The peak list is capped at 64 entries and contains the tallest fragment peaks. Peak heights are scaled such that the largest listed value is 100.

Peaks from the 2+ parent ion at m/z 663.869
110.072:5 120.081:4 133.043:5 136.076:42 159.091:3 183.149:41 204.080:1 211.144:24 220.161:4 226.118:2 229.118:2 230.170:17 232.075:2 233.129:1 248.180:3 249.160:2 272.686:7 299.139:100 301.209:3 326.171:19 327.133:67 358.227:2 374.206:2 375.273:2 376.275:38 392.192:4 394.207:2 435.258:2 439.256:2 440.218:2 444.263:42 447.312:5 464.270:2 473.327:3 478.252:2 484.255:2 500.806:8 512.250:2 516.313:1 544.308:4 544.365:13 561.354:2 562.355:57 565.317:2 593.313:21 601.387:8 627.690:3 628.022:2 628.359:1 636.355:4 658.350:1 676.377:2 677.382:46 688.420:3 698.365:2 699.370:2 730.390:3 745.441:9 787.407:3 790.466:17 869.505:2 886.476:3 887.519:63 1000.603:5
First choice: YYLPLDWK(tmt)
Posterior probability: 99%
Modified residues: a TMT 6/10/11-plex tag on K8 | Elemental formula: C64[13C]4H96N11[15N]O15 | Monoisotopic mass: 1325.7223 Da | Bonds covered: 6 of 7 | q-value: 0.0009 | Protein's organism: Oceanidesulfovibrio marinus | Measured neutral mass: 1325.723 Da
What each peak is:
* 136.076 = imm. Y
* 159.091 = imm. W
* 183.149 = internal LP-CO
* 211.144 = internal LP
* 229.118 = internal LD
* 230.170 = cleaved tag
* 299.139 = a2+
* 326.171 = internal PLD
* 327.133 = b2+
* 374.206 = internal YLP
* 376.275 = y1+
* 435.258 = y5-H2O++
* 439.256 = internal LPLD
* 440.218 = b3+
* 444.263 = y5++
* 500.806 = y6++
* 512.250 = internal PLDW
* 562.355 = y2+
* 677.382 = y3+
* 790.466 = y4+
* 869.505 = y5-H2O+
* 887.519 = y5+
* 1000.603 = y6+

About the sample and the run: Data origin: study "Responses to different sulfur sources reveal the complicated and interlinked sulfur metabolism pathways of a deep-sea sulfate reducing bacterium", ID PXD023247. Origin (species): Oceanidesulfovibrio marinus. Sample details: run type: fraction series; strain: CS1; material: cells. Digested with trypsin. Mass spectrometer: Q Exactive Plus. Fragmentation method: HCD.